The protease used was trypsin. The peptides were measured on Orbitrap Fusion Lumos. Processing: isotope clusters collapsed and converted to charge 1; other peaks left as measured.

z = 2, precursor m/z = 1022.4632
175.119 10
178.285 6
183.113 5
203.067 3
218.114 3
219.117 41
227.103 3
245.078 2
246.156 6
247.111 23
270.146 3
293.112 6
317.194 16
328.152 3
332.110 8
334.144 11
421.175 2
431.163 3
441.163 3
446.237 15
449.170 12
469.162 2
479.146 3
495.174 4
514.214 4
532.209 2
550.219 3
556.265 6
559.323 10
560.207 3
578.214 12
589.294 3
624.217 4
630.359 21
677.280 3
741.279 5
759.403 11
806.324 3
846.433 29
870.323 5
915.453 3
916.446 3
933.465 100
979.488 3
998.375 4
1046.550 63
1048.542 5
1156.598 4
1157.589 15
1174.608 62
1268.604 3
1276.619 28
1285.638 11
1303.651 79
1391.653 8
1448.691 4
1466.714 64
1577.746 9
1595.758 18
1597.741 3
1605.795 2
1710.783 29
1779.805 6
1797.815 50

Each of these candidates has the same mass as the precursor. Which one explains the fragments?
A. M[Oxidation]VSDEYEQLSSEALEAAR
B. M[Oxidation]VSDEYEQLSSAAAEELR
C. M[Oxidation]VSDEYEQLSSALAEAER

A (M[Oxidation]VSDEYEQLSSEALEAAR). Looking at matched b and y ions, we get 23 for A, 18 for B and 18 for C.

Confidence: very high
Peak assignments:
m/z 175.119: y1
m/z 183.113: b2-CH4SO
m/z 203.067: internal-SD
m/z 219.117: a2
m/z 245.078: internal-DE
m/z 246.156: y2
m/z 247.111: b2
m/z 270.146: b3-CH4SO
m/z 293.112: internal-EY
m/z 317.194: y3
m/z 332.110: internal-SDE
m/z 334.144: b3
m/z 421.175: a4
m/z 431.163: b4-H2O
m/z 446.237: y4
m/z 449.170: b4
m/z 495.174: internal-SDEY
m/z 514.214: b5-CH4SO
m/z 550.219: a5
m/z 559.323: y5
m/z 560.207: b5-H2O
m/z 578.214: b5
m/z 630.359: y6
m/z 677.280: b6-CH4SO
m/z 741.279: b6
m/z 759.403: y7
m/z 806.324: b7-CH4SO
m/z 846.433: y8
m/z 870.323: b7
m/z 915.453: y9-H2O
m/z 916.446: y9-NH3
m/z 933.465: y9
m/z 998.375: b8
m/z 1046.550: y10
m/z 1156.598: y11-H2O
m/z 1157.589: y11-NH3
m/z 1174.608: y11
m/z 1285.638: y12-H2O
m/z 1303.651: y12
m/z 1466.714: y13
m/z 1577.746: y14-H2O
m/z 1595.758: y14
m/z 1710.783: y15
m/z 1779.805: y16-H2O
m/z 1797.815: y16